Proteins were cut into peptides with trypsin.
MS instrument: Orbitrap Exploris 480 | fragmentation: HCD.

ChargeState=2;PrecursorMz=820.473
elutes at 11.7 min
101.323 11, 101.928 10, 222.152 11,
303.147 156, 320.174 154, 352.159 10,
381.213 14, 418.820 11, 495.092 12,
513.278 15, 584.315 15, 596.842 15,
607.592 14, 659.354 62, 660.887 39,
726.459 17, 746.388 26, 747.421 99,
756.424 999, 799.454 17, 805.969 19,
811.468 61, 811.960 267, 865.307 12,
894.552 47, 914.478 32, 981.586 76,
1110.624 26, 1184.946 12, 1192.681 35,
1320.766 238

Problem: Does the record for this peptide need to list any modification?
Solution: No reportable modification.

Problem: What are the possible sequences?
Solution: YRPIESPAPGVVARK (confident)

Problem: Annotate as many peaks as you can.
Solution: 811.960 precursor-NH3(2+), 1320.766 y13, 303.147 b2-NH3, 320.174 b2, 747.421 b14(2+), 981.586 y10, 659.354 b5, 811.468 precursor-H2O(2+), 894.552 y9, 660.887 y13(2+), 914.478 b8, 746.388 b6, 1110.624 y11, 726.459 y7, 584.315 b11(2+), 513.278 b4-NH3

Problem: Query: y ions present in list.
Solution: y7, y9, y10, y11 and y13.

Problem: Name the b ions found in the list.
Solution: b2, b5, b6, b8, b11 and b14.